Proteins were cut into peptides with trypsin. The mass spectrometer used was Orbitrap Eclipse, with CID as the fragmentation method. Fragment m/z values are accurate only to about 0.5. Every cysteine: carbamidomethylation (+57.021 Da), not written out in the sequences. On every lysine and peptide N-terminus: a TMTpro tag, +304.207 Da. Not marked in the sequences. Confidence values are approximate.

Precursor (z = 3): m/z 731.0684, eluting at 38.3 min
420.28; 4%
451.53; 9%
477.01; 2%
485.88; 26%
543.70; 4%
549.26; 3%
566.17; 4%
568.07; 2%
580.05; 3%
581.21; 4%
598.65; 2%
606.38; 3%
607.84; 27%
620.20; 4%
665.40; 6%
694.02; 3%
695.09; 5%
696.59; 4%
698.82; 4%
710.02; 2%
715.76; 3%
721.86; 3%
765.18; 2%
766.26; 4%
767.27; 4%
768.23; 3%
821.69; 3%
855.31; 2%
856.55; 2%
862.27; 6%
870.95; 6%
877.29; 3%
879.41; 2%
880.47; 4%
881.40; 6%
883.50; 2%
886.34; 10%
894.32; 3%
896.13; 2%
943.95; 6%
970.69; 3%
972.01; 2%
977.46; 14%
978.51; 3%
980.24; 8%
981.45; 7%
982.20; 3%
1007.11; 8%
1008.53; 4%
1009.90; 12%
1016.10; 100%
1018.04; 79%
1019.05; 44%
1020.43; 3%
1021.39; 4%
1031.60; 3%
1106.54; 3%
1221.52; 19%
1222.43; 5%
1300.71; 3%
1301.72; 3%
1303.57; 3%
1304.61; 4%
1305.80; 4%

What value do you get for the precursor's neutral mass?
2190.183 Da, obtained as 3 × (m/z − 1.00728).

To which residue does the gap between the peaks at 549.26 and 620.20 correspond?
Measured gap 70.94 versus residue mass 71.04: a match to alanine (A).

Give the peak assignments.
y1 at 451.53, y2 at 883.50, y3 at 970.69, y3 2+ at 485.88, y5 2+ at 607.84, y6 2+ at 665.40, y10 2+ at 886.34, b1 at 420.28, b2 at 549.26, b3 at 620.20, b6 at 977.46, b7 at 1106.54, b8 at 1221.52, b10 2+ at 870.95, b6 M+1 at 978.51, b8 M+1 at 1222.43

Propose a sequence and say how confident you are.
DEALEDEDSKK - 0.99

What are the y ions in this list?
y1, y2, y3, y5, y6 and y10.

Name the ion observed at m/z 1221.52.
The identity of the m/z 1221.52 peak is b8: the first 8 residues (DEALEDED), charge 1+.

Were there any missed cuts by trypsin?
1 (after K10).